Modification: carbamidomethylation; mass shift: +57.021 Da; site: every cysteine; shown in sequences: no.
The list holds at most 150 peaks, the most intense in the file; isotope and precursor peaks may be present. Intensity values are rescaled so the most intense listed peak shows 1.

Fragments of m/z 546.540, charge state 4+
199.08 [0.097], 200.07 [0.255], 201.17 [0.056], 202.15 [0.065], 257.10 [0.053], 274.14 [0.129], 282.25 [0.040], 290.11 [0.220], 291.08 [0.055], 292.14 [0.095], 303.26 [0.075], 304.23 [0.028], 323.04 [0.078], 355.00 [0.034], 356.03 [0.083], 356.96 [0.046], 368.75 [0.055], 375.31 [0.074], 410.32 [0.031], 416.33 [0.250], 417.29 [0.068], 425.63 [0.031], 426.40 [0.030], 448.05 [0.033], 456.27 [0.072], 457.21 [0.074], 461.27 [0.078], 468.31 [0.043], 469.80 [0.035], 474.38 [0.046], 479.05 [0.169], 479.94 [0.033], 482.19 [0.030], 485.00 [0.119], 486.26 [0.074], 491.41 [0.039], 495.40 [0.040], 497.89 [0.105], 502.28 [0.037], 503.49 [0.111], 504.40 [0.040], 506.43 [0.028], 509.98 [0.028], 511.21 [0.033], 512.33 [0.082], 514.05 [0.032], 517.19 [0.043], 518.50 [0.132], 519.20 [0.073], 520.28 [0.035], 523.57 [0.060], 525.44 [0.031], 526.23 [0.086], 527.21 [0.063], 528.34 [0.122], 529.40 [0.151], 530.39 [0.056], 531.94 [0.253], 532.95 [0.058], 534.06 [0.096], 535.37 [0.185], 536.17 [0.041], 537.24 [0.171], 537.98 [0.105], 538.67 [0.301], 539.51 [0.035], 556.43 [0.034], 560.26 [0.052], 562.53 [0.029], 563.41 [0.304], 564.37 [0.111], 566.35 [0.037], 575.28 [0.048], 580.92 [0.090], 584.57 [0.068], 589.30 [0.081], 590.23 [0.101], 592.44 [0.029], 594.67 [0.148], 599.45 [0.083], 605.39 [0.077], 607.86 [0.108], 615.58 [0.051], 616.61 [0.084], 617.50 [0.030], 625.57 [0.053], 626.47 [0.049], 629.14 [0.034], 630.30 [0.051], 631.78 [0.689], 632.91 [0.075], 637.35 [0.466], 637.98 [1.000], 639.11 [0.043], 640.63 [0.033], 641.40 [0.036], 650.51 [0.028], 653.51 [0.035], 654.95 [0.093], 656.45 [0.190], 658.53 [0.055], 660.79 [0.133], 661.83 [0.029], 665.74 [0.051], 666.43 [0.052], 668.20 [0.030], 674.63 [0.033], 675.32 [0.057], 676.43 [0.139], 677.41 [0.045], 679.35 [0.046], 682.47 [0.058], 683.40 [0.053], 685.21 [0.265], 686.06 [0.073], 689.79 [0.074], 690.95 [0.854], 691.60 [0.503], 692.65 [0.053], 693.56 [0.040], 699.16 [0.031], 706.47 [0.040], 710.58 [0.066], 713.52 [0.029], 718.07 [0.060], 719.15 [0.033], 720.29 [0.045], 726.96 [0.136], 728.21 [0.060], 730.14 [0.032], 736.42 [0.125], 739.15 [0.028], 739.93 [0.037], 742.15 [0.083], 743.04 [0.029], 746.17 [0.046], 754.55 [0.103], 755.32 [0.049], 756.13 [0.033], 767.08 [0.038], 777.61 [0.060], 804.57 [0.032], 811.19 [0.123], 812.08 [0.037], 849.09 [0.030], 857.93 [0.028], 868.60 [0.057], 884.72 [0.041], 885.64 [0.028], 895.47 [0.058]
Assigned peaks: 274.14 = b2, 303.26 = y2, 416.33 = y3, 417.29 = y3 13C, 503.49 = b13+++, 563.41 = y4, 564.37 = y4 13C, 590.23 = b15+++, 594.67 = y15+++, 616.61 = y10++, 630.30 = b5, 637.35 = y16+++, 654.95 = b11++, 676.43 = y5, 677.41 = y5 13C, 685.21 = y11++, 742.15 = y12++, 754.55 = b13++, 804.57 = y6, 811.19 = b14++
Call: LCENIANHLKDAQLFIQR
Confidence in the match: near certain, 99%
Molecular formula: C95H155N29O28S | Intensity explained: 20% | Backbone bonds with an ion: 12 of 17 | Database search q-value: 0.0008 | From protein: Catalase (Cat, P04762) | Taxon: Rattus norvegicus | Order not fixed by the main ion series: L1-C2, N4-I5, L9-D11, Q17-R18

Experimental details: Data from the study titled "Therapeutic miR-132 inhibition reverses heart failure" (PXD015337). This one is from Rattus norvegicus. Sample details: material: neonatal rat cardiomyocytes, membrane protein fraction. The protein sample was treated with trypsin for digestion. Data acquired on Orbitrap Fusion Lumos. Fragments were measured at unit resolution, so match them within 0.5 m/z.